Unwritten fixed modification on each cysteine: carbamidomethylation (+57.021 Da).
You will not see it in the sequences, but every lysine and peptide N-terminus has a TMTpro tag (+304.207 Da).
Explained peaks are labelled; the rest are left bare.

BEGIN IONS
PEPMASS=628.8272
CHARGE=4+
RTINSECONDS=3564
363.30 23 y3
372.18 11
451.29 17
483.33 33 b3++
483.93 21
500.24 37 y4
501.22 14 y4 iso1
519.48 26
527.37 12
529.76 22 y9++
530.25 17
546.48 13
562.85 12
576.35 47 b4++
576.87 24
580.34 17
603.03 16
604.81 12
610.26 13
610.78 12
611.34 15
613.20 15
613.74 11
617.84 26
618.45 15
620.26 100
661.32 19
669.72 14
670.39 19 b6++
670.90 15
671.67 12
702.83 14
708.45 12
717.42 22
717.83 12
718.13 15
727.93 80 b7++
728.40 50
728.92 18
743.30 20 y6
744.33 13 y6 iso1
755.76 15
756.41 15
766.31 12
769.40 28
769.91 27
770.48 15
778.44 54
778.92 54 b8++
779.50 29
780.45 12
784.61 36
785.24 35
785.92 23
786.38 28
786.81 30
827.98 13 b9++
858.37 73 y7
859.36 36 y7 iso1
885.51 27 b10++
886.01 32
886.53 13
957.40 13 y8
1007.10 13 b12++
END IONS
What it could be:
1. KVEWTSDTVDNEHMGR - 0.99
Modified residues: only the fixed ones | Monoisotopic mass: 2511.2673 Da | Intensity explained: 35% | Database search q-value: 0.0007

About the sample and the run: The sample analysed here came from Macaca mulatta. Experimental condition: run type: fraction series; material: seminal fluid; mixed conditions: pre-THC, moderate THC, heavy THC and post-discontinuation samples plus pooled reference. Protease used: trypsin. Acquisition was done on Orbitrap Fusion. Fragment tolerance: 0.5 m/z.